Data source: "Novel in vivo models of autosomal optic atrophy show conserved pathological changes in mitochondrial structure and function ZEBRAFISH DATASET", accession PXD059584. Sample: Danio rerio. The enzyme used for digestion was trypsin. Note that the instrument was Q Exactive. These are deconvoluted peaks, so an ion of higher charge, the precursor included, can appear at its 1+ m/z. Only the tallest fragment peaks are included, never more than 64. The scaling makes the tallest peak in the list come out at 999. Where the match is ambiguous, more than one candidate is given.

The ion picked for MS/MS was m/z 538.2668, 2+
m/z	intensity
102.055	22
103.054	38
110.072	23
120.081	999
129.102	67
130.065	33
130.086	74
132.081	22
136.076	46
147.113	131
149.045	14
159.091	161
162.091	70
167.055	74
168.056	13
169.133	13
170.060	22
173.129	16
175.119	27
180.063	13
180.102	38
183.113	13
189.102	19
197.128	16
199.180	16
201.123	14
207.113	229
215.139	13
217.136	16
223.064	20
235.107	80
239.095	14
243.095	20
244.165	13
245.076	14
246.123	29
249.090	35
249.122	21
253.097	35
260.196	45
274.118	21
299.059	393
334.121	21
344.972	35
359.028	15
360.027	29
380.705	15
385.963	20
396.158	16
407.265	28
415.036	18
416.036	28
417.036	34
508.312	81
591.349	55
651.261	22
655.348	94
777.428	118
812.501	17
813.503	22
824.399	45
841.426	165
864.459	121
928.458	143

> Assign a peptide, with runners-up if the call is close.
1. FSWM[Oxidation]TFIK: 99%

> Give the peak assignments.
120.081 Imm-F; 129.102 y1-H2O; 130.086 y1-NH3; 147.113 y1; 159.091 Imm-W; 207.113 a2; 235.107 b2; 246.123 int SW-CO; 249.090 int M[Oxidation]T; 249.122 int TF; 260.196 y2; 274.118 int SW; 334.121 int WM[Oxidation]; 396.158 int M[Oxidation]TF; 407.265 y3; 508.312 y4; 591.349 y5-CH4SO; 651.261 b5-H2O; 655.348 y5; 777.428 y6-CH4SO; 824.399 y6-NH3; 841.426 y6; 864.459 y7-CH4SO; 928.458 y7